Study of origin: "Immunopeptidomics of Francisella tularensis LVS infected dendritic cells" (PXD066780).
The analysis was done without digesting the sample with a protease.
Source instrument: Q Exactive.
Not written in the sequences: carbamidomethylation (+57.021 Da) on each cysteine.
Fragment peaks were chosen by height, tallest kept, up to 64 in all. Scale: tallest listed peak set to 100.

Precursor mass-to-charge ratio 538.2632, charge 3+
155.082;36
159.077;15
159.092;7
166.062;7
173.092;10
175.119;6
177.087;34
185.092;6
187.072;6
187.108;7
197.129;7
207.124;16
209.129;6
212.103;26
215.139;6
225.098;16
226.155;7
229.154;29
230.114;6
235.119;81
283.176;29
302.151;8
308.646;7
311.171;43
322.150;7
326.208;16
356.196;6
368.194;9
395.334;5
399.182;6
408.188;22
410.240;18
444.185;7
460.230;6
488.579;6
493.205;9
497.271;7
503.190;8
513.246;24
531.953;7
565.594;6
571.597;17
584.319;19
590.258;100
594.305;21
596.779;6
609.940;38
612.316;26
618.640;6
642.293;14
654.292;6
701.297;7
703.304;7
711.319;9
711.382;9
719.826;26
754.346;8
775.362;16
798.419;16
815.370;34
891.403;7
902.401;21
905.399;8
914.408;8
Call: GPFPGGVVSPQPHSSY
How sure: 0.99
Error: -0.2 ppm
Explained intensity: 46%
Precursor neutral mass: 1611.768 Da
Marked peaks: 493.205 y4; 590.258 y5; 815.370 y7; 408.188 y7^2; 902.401 y8; 155.082 b2; 302.151 b3; 513.246 b6; 612.316 b7; 711.382 b8; 798.419 b9; 701.297 y6-17; 399.182 y7-18^2; 594.305 b7-18; 584.319 a7; 212.103 internal-PGG; 311.171 internal-PGGV; 322.150 internal-PHS; 410.240 internal-PGGVV; 460.230 internal-PQPH; 497.271 internal-PGGVVS